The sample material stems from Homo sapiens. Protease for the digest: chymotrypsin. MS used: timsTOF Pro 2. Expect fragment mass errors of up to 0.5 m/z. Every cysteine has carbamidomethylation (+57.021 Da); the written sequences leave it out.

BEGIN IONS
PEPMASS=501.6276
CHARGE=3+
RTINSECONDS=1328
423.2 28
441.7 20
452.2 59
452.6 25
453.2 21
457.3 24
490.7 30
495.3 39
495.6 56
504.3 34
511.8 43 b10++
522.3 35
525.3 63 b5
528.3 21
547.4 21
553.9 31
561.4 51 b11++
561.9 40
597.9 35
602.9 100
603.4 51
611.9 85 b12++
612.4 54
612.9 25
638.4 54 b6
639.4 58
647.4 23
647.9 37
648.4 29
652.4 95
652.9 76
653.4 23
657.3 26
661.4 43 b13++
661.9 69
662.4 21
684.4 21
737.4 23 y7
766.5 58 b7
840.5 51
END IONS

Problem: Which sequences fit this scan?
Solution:
  RLGPTLQGKAVTVY [firm, 99%]

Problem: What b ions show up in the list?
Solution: b5, b6, b7, b10, b11, b12 and b13.

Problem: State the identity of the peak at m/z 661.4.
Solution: That peak, m/z 661.4, is b13++: the first 13 residues (RLGPTLQGKAVTV), charge 2+.

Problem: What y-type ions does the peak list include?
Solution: y7.

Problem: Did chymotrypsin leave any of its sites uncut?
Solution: It contains 2, located after L2 and L6.